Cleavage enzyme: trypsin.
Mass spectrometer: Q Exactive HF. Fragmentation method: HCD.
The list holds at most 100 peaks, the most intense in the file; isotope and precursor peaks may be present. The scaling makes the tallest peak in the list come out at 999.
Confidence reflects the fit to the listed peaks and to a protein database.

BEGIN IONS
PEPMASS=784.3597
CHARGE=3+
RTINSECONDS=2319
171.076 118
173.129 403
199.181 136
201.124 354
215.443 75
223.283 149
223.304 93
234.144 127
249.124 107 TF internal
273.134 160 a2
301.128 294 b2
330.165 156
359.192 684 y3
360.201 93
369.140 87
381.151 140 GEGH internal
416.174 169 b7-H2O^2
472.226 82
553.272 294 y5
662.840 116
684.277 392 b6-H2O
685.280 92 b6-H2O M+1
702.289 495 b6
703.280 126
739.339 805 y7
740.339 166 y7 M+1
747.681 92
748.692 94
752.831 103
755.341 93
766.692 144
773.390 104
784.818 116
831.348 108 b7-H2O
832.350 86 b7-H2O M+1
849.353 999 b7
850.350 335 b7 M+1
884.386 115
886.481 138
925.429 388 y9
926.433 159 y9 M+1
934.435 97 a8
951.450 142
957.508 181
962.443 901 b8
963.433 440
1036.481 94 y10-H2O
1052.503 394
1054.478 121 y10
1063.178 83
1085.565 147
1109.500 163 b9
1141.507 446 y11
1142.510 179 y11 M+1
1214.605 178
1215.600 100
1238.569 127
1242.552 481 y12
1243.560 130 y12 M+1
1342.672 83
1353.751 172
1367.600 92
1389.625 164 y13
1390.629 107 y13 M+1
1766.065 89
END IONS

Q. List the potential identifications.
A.
#1 HYNEGTFLFTSESVGEGHPDK, probability 0.99
Probably co-isolated: LLQEQALQQAEAAR [z=2] - y7 773.39, y9 957.51, y10 1085.57, y11 1214.61, y12 1342.67